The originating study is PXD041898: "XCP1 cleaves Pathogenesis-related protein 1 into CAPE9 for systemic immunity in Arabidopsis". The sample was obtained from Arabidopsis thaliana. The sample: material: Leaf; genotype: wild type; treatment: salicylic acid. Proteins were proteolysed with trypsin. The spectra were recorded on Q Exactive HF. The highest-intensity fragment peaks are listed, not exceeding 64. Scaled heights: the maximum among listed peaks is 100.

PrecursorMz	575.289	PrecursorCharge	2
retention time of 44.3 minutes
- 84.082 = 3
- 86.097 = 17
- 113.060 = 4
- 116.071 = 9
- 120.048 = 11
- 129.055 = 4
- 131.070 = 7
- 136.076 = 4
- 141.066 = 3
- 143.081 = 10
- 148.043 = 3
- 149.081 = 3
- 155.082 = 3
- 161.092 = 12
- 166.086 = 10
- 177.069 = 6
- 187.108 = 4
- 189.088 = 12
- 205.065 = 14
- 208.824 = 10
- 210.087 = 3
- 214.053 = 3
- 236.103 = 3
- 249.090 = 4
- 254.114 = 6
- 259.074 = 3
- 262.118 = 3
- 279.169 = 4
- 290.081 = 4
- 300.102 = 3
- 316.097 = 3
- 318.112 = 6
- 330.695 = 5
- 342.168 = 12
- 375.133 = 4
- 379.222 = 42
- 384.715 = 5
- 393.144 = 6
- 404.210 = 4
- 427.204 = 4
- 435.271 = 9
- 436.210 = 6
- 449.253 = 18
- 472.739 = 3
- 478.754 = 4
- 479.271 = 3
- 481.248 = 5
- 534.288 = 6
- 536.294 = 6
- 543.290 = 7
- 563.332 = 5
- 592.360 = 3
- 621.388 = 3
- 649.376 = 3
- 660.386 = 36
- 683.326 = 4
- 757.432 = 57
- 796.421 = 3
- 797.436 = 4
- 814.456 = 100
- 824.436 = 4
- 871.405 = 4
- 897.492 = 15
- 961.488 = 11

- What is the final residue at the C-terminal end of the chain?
  Phenylalanine (F)

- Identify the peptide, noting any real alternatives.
  STM[Oxidation]GPPQRIF 99%

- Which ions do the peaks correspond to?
  imm(L/I) 86.097
internal GP 155.082
a2 161.092
y1 166.086
internal M[Oxidation]G-CO 177.069
b2 189.088
internal M[Oxidation]G 205.065
internal TM[Oxidation] 249.090
y2 279.169
b3-H2O 318.112
y5^2+ 330.695
b4-H2O 375.133
y6^2+ 379.222
b4 393.144
b8-H2O^2+ 427.204
y3 435.271
b8^2+ 436.210
y8-CH4SO^2+ 449.253
y8-NH3^2+ 472.739
internal PPQR 479.271
y8^2+ 481.248
precursor-CH4SO^2+ 543.290
y4 563.332
internal PPQRI 592.360
y5 660.386
y6 757.432
y7-NH3 797.436
y7 814.456
b8 871.405
y8-CH4SO 897.492
y8 961.488

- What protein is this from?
  Large ribosomal subunit protein uL1z (RPL10AA, Q8VZB9), residues 207 to 216; it is shared, with other genes numbering 1.

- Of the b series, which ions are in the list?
  b2, b4 and b8.

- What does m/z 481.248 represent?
  The m/z 481.248 peak is y8^2+, meaning the last 8 residues (MGPPQRIF), charge 2+.